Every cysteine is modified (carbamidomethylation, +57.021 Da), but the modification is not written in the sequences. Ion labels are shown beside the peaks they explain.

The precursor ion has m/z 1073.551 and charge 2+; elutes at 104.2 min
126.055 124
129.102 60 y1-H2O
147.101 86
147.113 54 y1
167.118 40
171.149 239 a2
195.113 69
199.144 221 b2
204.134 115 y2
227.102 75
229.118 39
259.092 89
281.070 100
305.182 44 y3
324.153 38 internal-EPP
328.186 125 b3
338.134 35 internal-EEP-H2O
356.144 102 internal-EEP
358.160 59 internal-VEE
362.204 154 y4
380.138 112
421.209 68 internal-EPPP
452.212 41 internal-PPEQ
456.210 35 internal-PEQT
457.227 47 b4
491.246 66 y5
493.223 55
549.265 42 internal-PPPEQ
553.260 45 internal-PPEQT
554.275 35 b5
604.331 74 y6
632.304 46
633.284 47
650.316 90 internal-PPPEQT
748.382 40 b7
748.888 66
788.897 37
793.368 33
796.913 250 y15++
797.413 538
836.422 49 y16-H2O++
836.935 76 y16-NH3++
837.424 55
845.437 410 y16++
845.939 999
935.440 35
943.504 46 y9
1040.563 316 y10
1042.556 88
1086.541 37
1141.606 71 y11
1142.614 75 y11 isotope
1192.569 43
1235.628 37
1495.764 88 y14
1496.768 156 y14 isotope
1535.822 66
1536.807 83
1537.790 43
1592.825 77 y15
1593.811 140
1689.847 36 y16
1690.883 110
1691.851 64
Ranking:
1. VVEEPPPEQTPPLELEGTGK	0.99
PTMs: none
Monoisotopic mass: 2145.0841 Da
Explained intensity: 51%
Bond coverage: 15 of 19
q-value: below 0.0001
Protein match: Central apparatus associated protein C1a-18 (CHLRE_17g729850v5, Q45QX6)
Protein positions: 5-24
Taxon: Chlamydomonas reinhardtii
Observed mass: 2145.087 Da
Order not fixed by the main ion series: E8-Q9, P12-E14

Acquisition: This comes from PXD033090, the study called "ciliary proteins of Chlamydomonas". The origin of the sample is Chlamydomonas reinhardtii. Recorded for this sample: strain: 21gr (CC-1690, mt+); genotype: wild type; material: cilia. Protein digestion was performed with trypsin. Fragmentation was carried out by HCD, with Q Exactive HF as the instrument.